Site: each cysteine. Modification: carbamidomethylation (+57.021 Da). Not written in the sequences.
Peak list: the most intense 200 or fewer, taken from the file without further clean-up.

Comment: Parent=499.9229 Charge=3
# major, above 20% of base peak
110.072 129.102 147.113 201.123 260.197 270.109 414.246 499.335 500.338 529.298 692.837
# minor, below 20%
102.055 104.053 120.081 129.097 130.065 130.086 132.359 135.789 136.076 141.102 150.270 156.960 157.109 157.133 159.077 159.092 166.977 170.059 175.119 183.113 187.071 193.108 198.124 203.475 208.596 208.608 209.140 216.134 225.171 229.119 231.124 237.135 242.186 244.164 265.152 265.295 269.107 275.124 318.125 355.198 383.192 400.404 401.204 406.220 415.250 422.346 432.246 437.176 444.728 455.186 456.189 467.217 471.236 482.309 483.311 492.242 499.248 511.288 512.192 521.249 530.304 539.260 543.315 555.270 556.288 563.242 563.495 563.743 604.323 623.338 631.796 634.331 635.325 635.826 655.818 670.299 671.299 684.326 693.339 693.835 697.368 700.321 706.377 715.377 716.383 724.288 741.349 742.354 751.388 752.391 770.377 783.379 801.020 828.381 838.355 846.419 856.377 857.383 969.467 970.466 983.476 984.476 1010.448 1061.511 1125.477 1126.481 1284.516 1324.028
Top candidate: IDASKHMWPGDIK
Est. probability: 0.50
Not ruled out: LDASKHMWPGDIK (prob. 0.50)
Mass alone cannot separate the I and L versions.
Measured neutral mass: 1496.747 Da
Ion assignments (best match): imm. M 104.053 | imm. H 110.072 | y1-H2O+ 129.102 | y1-NH3+ 130.086 | y1+ 147.113 | int AS 159.077 | imm. W 159.092 | int DA 187.071 | int SK-H2O 198.124 | a2+ 201.123 | int SK 216.134 | b2+ 229.119 | y2-H2O+ 242.186 | y2+ 260.197 | y5++ 265.152 | int HM 269.107 | int PGD 270.109 | int MW 318.125 | b7-H2O++ 383.192 | y4+ 432.246 | int HMW 455.186 | int WPGD 456.189 | y8++ 492.242 | y5-H2O+ 511.288 | y5+ 529.298 | y5+ M+1 530.304 | y9++ 556.288 | b6-H2O+ 634.331 | y11++ 635.325 | y11++ M+1 635.826 | y12-NH3++ 684.326 | y12++ 692.837 | y12++ M+1 693.339 | y12++ M+2 693.835 | y6-H2O+ 697.368 | y6+ 715.377 | y6+ M+1 716.383 | b7+ 783.379 | y7+ 846.419 | b8+ 969.467 | b8+ M+1 970.466 | y8+ 983.476 | y8+ M+1 984.476

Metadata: Species of origin: Homo sapiens. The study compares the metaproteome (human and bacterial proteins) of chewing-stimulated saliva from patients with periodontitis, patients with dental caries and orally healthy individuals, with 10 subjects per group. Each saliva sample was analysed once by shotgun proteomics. Protein digestion was performed with trypsin. Fragmentation type: HCD.